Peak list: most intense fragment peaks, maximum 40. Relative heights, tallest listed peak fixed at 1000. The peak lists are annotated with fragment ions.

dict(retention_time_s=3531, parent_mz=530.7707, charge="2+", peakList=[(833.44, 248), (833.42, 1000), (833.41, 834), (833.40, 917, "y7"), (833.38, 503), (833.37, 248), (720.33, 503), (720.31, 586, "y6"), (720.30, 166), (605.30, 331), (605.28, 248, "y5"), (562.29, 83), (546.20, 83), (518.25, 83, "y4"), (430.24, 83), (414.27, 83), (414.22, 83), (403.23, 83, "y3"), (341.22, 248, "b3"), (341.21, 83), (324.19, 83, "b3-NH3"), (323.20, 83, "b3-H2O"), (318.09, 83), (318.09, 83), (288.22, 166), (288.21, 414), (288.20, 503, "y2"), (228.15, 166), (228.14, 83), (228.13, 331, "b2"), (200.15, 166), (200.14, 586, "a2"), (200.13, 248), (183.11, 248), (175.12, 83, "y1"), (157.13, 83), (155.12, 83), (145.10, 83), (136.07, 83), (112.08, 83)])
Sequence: NLLDSDDIR
Certainty: almost certain
PTMs: none
Molecular formula: C43H73N13O18
Explained intensity: 37%
Bonds covered: 7 of 8
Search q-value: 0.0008
Source protein: 3-phosphoshikimate 1-carboxyvinyltransferase (CHLRE_03g181300v5, A8JH48)
Residues the ladder does not order: N1-L2

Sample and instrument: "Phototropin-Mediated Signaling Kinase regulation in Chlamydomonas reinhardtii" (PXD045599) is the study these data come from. Species of origin: Chlamydomonas reinhardtii. Proteolysis was carried out with trypsin. Instrument = TripleTOF 5600.